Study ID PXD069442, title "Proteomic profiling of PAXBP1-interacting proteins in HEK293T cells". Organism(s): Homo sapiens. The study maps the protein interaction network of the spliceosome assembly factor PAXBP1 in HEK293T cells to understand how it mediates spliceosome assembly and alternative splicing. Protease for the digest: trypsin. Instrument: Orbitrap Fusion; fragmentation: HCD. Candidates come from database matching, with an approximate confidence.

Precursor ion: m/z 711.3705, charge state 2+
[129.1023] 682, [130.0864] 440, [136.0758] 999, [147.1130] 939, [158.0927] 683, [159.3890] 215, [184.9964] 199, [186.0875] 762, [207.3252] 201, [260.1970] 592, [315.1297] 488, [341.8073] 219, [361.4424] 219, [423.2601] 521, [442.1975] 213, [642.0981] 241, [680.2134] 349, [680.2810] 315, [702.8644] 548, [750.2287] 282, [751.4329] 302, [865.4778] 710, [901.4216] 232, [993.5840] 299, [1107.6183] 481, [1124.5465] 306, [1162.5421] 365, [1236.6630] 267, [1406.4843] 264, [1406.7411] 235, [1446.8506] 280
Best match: NAENKNTQVYLK
Reliability: confident
Lower-ranked matches: none in contention
Modified residues: none; Calculated mass: 1420.7310 Da; Error: -3.2 ppm; Intensity explained: 70%; Bonds covered: 7 of 11; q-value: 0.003; From protein: PAX3- and PAX7-binding protein 1 (PAXBP1, Q9Y5B6); Residues: 723-734; Observed mass: 1420.726 Da; Order taken from the database: N1-A2, N4-K5, T7-V9
Assignments: y1-H2O at 129.1023, y1-NH3 at 130.0864, Imm-Y at 136.0758, y1 at 147.1130, a2 at 158.0927, b2 at 186.0875, y2 at 260.1970, b3 at 315.1297, y3 at 423.2601, b8-NH3^2 at 442.1975, prec-NH3^2 at 702.8644, y6 at 751.4329, y7 at 865.4778, y9 at 1107.6183, b10 at 1162.5421, y10 at 1236.6630